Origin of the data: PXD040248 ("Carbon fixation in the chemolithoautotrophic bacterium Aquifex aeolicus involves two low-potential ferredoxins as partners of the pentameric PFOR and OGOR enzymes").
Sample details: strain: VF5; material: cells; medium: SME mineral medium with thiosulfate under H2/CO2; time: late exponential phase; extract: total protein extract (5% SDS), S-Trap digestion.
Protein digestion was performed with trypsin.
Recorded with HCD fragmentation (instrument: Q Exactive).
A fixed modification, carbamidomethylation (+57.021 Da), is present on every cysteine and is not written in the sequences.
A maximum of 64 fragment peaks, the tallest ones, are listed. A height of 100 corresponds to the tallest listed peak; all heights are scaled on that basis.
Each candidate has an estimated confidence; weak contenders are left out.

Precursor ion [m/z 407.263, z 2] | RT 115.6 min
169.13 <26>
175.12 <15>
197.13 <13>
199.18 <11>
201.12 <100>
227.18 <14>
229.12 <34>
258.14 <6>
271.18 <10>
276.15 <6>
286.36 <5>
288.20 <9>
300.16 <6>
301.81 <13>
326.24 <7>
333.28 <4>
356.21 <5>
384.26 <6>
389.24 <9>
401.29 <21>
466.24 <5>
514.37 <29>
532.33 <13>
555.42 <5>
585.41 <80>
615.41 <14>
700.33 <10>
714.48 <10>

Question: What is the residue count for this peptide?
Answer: Its length is 7 residues.

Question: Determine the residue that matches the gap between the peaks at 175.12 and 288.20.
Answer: Delta = 113.08; match: leucine or isoleucine (L/I) (residue mass 113.08).

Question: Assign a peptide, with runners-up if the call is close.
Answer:
1. DLALILR - 99%

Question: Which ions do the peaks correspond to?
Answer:
  175.12 y1
  199.18 internal-LI-28
  201.12 a2
  227.18 internal-LI
  229.12 b2
  271.18 y2-17
  288.20 y2
  300.16 b3
  384.26 y3-17
  401.29 y3
  514.37 y4
  585.41 y5